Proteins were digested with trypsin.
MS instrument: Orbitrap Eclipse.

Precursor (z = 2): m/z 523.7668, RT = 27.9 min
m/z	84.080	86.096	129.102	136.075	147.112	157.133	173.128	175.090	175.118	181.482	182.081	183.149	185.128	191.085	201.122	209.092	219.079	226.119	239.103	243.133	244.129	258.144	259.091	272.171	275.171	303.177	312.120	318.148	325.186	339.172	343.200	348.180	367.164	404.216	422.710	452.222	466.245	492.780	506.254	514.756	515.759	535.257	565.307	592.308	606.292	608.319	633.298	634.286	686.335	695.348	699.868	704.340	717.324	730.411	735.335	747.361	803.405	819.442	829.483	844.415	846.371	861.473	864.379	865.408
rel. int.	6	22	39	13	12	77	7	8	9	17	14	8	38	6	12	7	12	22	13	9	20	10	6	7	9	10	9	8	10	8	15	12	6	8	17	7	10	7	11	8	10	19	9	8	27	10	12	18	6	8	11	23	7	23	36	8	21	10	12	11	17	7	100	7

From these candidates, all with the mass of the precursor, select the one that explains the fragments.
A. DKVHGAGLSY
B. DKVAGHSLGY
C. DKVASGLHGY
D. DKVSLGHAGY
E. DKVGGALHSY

Candidate B: DKVAGHSLGY. For the b and y ions, the match counts are 7 for A, 11 for B, 8 for C, 7 for D and 6 for E.

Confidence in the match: 99%
Peak labels: 182.08: y1; 239.10: y2; 633.30: y6; 704.34: y7; 803.41: y8; 466.25: y9^2+; 244.13: b2; 343.20: b3; 608.32: b6; 695.35: b7; 348.18: b7^2+; 686.34: y7-18; 226.12: b2-18; 325.19: b3-18; 339.17: b7-18^2+; 514.76: parent-18^2+; 258.14: internal-SLG; 84.08: Imm-K-17; 86.10: Imm-L/I; 136.08: Imm-Y